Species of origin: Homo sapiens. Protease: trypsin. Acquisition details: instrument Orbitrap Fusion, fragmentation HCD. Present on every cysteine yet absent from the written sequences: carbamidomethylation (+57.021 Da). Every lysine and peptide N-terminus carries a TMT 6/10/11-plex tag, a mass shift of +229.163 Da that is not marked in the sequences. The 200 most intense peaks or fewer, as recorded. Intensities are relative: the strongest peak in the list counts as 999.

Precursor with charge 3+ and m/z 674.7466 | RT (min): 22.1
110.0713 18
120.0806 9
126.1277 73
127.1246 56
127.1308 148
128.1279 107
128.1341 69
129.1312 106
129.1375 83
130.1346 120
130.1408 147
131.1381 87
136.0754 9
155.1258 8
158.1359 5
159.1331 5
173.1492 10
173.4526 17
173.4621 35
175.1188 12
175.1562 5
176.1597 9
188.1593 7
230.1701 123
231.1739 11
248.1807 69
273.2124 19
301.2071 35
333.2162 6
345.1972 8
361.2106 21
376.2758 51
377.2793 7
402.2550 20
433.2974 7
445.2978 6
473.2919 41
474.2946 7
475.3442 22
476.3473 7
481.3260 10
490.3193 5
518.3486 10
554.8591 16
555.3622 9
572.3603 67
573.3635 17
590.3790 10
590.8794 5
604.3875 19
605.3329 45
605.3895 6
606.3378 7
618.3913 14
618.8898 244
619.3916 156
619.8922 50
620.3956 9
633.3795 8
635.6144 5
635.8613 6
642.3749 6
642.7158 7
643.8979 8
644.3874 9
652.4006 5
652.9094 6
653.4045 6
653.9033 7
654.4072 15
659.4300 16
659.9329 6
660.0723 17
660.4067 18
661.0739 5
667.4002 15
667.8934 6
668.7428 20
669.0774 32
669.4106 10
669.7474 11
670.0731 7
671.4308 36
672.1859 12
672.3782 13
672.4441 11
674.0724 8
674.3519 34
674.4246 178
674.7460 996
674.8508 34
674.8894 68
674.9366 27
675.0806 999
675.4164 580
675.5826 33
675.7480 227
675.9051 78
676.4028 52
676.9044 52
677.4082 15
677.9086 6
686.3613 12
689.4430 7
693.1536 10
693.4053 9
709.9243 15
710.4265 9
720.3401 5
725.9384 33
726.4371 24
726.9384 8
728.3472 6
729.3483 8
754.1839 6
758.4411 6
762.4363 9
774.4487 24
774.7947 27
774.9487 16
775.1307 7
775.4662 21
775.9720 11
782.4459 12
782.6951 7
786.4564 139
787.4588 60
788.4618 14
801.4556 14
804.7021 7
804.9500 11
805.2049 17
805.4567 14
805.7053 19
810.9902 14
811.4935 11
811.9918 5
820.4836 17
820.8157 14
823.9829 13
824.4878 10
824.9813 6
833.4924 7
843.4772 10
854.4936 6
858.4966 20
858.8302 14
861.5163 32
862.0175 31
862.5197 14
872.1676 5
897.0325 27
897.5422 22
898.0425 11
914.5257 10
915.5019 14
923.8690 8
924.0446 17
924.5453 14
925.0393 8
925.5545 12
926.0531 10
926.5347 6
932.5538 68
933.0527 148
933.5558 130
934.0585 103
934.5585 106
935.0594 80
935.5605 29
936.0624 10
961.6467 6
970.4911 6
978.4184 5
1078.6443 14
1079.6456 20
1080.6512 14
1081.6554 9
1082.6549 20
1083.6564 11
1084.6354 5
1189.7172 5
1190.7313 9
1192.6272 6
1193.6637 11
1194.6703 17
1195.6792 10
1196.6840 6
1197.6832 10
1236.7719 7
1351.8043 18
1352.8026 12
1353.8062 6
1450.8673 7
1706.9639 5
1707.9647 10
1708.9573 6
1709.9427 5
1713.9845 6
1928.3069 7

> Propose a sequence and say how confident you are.
ATAVVDGAFKEVK (very strong)

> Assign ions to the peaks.
376.2758	y1
475.3442	y2
604.3875	y3
961.6467	y4
481.3260	y4++
554.8591	y5++
590.3790	y6++
1236.7719	y7
618.8898	y7++
1351.8043	y8
1450.8673	y9
725.9384	y9++
775.4662	y10++
810.9902	y11++
861.5163	y12++
301.2071	b1
402.2550	b2
473.2919	b3
572.3603	b4
671.4308	b5
786.4564	b6
843.4772	b7
709.9243	b10++
774.4487	b11++
823.9829	b12++
667.4002	y8-H2O++
667.8934	y8-NH3++
273.2124	a1
445.2978	a3
668.7428	parent-H2O+++
674.7460	parent+++
120.0806	Imm-F
230.1701	cleaved tag
126.1277	reporter ion
127.1246	reporter ion
127.1308	reporter ion
128.1279	reporter ion
128.1341	reporter ion
129.1312	reporter ion
129.1375	reporter ion
130.1346	reporter ion
130.1408	reporter ion
131.1381	reporter ion
231.1739	cleaved tag isotope
377.2793	y1 isotope
474.2946	b3 isotope
476.3473	y2 isotope
555.3622	y5++ isotope
573.3635	b4 isotope
590.8794	y6++ isotope
605.3895	y3 isotope
619.3916	y7++ isotope
619.8922	y7++ 2nd isotope
620.3956	y7++ 3rd isotope
669.0774	parent-H2O+++ isotope
669.4106	parent-H2O+++ 2nd isotope
669.7474	parent-H2O+++ 3rd isotope
710.4265	b10++ isotope
726.4371	y9++ isotope
726.9384	y9++ 2nd isotope
774.9487	b11++ isotope
775.9720	y10++ isotope
787.4588	b6 isotope
788.4618	b6 2nd isotope
811.4935	y11++ isotope
811.9918	y11++ 2nd isotope
824.4878	b12++ isotope
862.0175	y12++ isotope
862.5197	y12++ 2nd isotope
1352.8026	y8 isotope
1353.8062	y8 2nd isotope

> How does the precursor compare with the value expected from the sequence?
Referenced to the computed m/z of 674.7449, the error is +2.5 ppm.

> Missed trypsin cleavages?
1, C-terminal to K10.

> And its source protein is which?
Peroxiredoxin-2 (PRDX2, P32119), residues 17 to 29.

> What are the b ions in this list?
b1, b2, b3, b4, b5, b6, b7, b10, b11 and b12.